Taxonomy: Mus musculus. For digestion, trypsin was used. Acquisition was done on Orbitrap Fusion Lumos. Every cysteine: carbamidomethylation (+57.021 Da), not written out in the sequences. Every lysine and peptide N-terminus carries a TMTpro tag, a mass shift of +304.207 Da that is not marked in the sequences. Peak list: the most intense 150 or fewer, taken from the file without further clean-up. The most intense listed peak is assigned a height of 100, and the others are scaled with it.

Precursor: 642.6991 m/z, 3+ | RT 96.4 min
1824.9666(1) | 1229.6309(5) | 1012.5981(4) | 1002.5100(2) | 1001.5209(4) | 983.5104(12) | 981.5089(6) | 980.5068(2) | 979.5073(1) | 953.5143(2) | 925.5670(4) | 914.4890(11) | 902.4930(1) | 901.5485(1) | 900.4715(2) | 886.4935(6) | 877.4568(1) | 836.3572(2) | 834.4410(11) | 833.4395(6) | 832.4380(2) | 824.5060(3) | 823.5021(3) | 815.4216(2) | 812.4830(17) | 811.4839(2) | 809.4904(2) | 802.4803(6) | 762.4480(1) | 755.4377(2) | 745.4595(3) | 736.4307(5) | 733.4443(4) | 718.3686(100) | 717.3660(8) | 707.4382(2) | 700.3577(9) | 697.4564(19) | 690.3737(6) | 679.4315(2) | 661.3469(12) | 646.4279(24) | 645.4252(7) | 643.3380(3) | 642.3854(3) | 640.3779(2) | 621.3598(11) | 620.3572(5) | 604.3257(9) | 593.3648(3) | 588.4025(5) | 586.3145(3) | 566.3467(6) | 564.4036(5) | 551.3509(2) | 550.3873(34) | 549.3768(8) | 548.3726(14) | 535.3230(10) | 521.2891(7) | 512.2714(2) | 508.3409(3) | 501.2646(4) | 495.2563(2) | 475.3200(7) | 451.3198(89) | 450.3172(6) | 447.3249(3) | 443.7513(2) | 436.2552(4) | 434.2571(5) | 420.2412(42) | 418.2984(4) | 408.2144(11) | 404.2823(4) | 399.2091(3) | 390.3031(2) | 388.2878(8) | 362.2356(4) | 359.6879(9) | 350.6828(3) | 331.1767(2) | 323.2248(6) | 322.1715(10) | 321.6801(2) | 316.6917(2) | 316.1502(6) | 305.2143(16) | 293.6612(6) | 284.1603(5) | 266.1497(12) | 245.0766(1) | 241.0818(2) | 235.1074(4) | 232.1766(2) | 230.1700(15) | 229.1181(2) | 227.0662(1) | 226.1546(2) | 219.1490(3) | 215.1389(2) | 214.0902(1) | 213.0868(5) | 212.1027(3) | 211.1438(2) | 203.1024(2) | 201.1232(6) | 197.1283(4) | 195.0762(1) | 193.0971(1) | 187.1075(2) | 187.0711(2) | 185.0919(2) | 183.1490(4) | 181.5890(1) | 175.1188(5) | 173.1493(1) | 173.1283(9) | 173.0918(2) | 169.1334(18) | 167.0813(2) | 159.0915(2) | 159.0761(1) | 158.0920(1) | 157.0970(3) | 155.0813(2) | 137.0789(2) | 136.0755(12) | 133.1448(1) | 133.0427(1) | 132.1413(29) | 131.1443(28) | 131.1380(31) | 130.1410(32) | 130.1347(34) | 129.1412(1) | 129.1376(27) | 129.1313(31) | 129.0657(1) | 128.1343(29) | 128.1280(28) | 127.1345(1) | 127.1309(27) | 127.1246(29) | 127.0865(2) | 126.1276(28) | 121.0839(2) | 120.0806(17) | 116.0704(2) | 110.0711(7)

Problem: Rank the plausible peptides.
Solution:
* DPSGGPVSLDFVK, probability 99%

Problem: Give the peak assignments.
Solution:
y1	451.3198
y2	550.3873
y3	697.4564
y4	812.4830
y5	925.5670
y6	1012.5981
b1	420.2412
b3	604.3257
b4	661.3469
b5	718.3686
b6	815.4216
b7	914.4890
b8	1001.5209
b10	1229.6309
b3-H2O	586.3145
b5-H2O	700.3577
b8-H2O	983.5104
a5	690.3737
a7	886.4935
int(GP-CO)	127.0865
int(GP)	155.0813
int(PS-CO)	157.0970
int(PS-H2O)	167.0813
int(PV-CO)	169.1334
int(SL-CO)	173.1283
int(PS)	185.0919
int(VS)	187.1075
int(PV)	197.1283
int(SL)	201.1232
int(GGP)	212.1027
int(LD)	229.1181
int(PVS-H2O)	266.1497
int(PVS)	284.1603
int(SLD)	316.1502
int(PSGGPV)	495.2563
int(PVSLD)	512.2714
immonium F	120.0806
intact tag	305.2143
reporter	126.1276
reporter	127.1246
reporter	127.1309
reporter	127.1345
reporter	128.1280
reporter	128.1343
reporter	129.1313
reporter	129.1376
reporter	129.1412
reporter	130.1347
reporter	130.1410
reporter	131.1380
reporter	131.1443
reporter	132.1413
reporter	133.1448
immonium F isotope	121.0839

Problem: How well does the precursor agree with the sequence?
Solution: Expected m/z 642.6991; deviation 0.0 ppm.

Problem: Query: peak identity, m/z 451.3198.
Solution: The peak at m/z 451.3198 is the ion y1, which here means the last residue (K), charge 1+.

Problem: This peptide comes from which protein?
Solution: Sarcosine dehydrogenase, mitochondrial (Sardh, Q99LB7), residues 873 to 885.

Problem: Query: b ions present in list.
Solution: b1, b3, b4, b5, b6, b7, b8 and b10.